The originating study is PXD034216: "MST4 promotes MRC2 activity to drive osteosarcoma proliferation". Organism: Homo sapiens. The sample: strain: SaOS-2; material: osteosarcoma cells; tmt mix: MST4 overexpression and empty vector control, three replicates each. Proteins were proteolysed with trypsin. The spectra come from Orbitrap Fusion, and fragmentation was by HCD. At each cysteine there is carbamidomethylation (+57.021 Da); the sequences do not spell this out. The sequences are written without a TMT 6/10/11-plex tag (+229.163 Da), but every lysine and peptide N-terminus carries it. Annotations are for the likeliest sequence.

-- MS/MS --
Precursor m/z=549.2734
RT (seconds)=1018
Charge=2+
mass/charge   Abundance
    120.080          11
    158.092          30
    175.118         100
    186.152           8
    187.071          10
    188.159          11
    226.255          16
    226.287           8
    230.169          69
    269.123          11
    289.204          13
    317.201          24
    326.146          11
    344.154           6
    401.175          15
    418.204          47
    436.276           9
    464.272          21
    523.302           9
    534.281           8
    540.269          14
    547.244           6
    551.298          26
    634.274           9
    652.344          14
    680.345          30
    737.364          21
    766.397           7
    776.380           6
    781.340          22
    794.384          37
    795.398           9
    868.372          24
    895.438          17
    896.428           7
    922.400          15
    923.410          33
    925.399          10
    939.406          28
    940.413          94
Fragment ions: 175.118: y1; 418.204: y4; 547.244: y5; 634.274: y6; 781.340: y7; 317.201: b1; 464.272: b2; 551.298: b3; 680.345: b4; 737.364: b5; 794.384: b6; 158.092: y1-NH3; 344.154: y3-NH3; 401.175: y4-NH3; 776.380: b6-H2O; 289.204: a1; 436.276: a2; 523.302: a3; 652.344: a4; 540.269: p-H2O++; 187.071: int(EG); 120.080: Imm-F; 230.169: cleaved tag
Best match: SFSEGGER (99%)
Modifications: only the fixed ones
Formula: C43[13C]4H73N12[15N]O17
Calculated monoisotopic mass: 1096.5352 Da
Explained intensity: 63%
Protein match: mRNA decay activator protein ZFP36L1 (ZFP36L1, Q07352)